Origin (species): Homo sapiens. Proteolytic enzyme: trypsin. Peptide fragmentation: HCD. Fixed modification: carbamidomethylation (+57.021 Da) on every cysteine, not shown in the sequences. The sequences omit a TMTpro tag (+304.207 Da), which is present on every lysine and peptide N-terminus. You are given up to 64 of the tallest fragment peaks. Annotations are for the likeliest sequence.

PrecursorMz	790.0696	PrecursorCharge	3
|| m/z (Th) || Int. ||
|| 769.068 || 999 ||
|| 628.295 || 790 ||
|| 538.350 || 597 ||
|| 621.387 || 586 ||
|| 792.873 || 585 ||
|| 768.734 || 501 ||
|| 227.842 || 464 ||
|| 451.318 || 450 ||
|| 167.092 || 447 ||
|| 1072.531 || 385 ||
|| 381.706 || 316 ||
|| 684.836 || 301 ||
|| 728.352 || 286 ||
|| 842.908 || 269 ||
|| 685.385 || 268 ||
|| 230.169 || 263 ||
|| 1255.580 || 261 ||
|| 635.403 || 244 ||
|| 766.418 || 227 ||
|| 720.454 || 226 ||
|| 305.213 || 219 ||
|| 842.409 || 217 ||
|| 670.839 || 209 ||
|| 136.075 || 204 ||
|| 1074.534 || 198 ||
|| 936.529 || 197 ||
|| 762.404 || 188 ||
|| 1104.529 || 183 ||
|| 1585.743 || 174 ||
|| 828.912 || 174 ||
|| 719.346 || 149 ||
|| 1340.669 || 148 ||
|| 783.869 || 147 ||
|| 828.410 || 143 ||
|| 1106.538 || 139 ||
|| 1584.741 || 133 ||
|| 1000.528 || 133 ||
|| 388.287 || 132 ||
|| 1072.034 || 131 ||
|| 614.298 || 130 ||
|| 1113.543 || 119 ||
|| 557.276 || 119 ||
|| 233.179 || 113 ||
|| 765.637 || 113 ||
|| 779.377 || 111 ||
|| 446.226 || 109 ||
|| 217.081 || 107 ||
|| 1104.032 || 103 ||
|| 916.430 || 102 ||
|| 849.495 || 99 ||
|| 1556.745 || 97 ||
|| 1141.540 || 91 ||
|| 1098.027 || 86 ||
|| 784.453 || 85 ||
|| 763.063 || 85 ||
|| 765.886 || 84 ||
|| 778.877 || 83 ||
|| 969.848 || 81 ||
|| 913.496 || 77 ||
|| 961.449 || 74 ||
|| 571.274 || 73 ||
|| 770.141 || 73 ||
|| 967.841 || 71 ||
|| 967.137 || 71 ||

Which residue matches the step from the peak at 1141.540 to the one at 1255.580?
Here the gap is 114.040, a match for asparagine (N) with its residue mass of 114.043.

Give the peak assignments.
451.318 is y(1) | 538.350 is y(2) | 685.385 is y(3) | 784.453 is y(4) | 913.496 is y(5) | 1000.528 is y(6) | 762.404 is b(4) | 381.706 is b(4)²⁺ | 446.226 is b(5)²⁺ | 1141.540 is b(7) | 571.274 is b(7)²⁺ | 1255.580 is b(8) | 628.295 is b(8)²⁺ | 684.836 is b(9)²⁺ | 728.352 is b(10)²⁺ | 1584.741 is b(11) | 792.873 is b(11)²⁺ | 842.409 is b(12)²⁺ | 621.387 is y(3)-CH4SO | 720.454 is y(4)-CH4SO | 849.495 is y(5)-CH4SO | 936.529 is y(6)-CH4SO | 961.449 is b(6)-NH3 | 719.346 is b(10)-H2O²⁺ | 783.869 is b(11)-H2O²⁺ | 1113.543 is a(7) | 1556.745 is a(11) | 768.734 is p-CH4SO³⁺ | 136.075 is imm Y | 305.213 is tag ion | 769.068 is p-CH4SO³⁺+i | 842.908 is b(12)²⁺+i | 1585.743 is b(11)+i

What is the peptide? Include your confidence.
GREDESYNISEVM(ox)SK
Assignment confidence: 0.99